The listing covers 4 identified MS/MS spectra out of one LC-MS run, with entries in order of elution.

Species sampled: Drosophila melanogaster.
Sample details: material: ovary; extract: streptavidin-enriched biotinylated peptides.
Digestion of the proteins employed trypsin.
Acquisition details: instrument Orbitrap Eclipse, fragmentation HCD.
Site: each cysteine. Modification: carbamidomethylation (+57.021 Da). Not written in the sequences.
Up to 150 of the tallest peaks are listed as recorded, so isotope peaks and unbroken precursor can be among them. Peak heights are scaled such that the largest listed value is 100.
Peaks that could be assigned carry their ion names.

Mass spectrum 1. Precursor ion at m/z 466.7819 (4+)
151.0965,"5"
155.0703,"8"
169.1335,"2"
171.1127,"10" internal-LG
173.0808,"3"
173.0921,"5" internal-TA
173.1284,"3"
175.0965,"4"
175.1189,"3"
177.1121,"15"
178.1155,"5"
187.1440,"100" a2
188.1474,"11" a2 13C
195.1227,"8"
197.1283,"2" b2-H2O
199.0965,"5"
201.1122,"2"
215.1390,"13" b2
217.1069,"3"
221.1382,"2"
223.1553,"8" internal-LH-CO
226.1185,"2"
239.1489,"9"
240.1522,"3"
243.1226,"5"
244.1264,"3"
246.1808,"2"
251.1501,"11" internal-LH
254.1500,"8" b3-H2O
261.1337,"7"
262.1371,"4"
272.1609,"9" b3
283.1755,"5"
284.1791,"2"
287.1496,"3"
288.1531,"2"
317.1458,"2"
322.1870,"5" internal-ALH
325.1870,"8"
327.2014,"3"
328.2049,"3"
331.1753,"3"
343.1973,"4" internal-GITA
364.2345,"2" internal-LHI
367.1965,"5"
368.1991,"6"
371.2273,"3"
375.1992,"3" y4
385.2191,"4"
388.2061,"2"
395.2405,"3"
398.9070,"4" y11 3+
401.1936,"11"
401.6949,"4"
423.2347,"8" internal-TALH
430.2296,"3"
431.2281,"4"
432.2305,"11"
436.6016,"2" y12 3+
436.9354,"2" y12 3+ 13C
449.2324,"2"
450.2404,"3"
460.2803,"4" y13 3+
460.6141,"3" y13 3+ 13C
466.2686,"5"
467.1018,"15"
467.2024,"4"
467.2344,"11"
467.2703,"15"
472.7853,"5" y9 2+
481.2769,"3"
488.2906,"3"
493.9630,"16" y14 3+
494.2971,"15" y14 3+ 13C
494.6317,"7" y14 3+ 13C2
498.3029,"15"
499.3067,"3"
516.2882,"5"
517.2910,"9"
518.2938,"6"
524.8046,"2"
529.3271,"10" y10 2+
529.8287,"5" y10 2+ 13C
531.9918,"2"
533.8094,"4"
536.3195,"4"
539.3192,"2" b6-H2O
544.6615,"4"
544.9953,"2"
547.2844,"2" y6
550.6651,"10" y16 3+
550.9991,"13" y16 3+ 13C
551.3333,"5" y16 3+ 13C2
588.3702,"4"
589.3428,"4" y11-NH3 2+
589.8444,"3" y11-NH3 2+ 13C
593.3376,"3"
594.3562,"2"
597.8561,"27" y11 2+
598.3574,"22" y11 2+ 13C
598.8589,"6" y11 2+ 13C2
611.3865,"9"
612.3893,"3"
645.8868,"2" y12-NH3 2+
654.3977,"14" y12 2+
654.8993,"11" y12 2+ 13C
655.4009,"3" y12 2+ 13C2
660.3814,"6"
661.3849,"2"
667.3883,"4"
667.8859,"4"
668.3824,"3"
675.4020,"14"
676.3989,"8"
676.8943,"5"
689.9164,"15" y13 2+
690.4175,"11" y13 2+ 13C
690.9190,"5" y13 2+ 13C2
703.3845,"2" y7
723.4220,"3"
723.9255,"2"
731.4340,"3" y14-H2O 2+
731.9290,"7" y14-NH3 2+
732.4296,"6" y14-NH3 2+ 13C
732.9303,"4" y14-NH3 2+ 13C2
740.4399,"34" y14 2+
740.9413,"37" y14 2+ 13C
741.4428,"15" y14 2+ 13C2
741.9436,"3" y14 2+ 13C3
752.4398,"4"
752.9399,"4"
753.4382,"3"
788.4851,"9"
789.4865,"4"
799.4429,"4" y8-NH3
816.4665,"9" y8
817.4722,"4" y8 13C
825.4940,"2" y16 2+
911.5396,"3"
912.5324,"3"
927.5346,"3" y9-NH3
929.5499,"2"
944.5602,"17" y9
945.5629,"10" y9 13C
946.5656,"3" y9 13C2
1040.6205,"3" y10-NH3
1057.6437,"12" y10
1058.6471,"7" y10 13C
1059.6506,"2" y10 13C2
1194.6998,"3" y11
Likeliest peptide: TLGITALHIKLRATGGNK
Confidence in the match: near certain
Precursor mass error: -3.7 ppm | Cleavages seen: 12 of 17
Likely co-fragmented peptide: KQQILLSTQLVK [z=3] - 246.1808: y2; 385.2191: b3; 498.3029: b4; 588.3702: y5; 611.3865: b5; 675.4020: y6; 788.4851: y7

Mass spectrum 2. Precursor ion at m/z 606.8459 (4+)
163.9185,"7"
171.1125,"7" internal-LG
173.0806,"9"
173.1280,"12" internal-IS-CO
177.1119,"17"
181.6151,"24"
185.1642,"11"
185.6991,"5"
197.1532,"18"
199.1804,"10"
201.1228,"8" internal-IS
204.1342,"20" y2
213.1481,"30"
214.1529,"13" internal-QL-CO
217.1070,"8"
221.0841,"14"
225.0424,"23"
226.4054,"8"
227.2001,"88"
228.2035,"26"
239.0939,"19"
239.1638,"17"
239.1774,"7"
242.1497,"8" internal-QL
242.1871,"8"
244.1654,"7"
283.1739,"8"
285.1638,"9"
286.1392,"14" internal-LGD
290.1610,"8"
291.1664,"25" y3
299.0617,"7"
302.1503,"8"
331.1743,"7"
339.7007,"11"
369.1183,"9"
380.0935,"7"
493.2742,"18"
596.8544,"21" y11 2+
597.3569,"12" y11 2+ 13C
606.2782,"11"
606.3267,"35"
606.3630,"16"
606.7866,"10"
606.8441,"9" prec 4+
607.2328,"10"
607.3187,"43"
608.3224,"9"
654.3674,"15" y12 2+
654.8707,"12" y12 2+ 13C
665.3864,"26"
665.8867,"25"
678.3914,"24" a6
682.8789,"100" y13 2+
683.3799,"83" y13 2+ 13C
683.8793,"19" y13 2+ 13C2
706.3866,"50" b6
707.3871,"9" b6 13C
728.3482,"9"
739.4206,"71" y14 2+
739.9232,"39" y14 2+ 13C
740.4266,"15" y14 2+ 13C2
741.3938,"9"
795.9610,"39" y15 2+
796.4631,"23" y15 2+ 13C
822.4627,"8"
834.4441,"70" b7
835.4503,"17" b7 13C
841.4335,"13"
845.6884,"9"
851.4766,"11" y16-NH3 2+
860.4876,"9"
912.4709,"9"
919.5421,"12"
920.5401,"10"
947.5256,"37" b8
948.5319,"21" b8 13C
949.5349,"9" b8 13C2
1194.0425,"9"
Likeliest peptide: IRYSSVQLLGDLLYRISGVSGK
Confidence in the match: very likely
Precursor mass error: +0.4 ppm | Cleavages seen: 8 of 21

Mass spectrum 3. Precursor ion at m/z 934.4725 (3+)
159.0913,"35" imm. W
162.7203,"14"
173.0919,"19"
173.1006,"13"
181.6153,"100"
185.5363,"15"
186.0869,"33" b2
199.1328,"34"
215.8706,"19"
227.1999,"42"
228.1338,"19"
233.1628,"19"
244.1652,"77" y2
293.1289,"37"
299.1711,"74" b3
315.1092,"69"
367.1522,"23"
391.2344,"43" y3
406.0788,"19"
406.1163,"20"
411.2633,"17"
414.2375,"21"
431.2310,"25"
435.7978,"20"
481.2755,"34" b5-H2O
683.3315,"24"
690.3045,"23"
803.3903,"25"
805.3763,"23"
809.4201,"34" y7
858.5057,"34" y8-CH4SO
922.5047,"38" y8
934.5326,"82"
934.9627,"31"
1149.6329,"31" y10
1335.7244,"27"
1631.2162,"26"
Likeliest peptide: NALLSLYNGDYNQWNIITM(ox)AVFPK
Confidence in the match: very likely
Precursor mass error: +2.2 ppm | Cleavages seen: 7 of 23

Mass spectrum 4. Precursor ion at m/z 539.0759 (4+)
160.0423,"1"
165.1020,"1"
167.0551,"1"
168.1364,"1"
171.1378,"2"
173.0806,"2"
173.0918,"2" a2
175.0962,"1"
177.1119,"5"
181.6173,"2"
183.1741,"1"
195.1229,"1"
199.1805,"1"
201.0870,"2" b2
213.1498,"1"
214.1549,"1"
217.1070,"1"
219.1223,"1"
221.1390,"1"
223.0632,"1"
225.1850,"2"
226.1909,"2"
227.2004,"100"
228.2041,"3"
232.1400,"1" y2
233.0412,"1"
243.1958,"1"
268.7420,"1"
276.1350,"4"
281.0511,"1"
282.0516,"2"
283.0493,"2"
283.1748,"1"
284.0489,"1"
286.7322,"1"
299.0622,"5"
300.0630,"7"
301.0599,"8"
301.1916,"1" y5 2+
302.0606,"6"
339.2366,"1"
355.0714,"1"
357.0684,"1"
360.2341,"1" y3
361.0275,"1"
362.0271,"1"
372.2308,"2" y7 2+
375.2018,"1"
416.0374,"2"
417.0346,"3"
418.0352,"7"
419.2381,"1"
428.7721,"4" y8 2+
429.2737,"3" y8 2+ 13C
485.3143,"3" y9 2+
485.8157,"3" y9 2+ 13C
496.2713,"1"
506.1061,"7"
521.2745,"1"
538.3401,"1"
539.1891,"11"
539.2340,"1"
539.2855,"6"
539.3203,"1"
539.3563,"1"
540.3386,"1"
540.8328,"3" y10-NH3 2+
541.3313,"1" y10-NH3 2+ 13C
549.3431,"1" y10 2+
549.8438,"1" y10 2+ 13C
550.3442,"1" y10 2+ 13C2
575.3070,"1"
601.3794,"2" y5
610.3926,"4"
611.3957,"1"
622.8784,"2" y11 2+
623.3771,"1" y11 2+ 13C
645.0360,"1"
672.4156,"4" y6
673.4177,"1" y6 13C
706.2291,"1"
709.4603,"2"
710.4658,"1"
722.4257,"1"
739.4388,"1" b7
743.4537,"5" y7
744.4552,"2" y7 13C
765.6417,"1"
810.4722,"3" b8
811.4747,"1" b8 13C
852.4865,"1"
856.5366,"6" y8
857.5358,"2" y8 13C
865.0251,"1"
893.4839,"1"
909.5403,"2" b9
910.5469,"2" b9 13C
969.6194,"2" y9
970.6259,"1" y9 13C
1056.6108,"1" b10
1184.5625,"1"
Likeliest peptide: AEPKLVTAVFQILAAQLKGR
Confidence in the match: very likely
Precursor mass error: +0.6 ppm | Cleavages seen: 12 of 19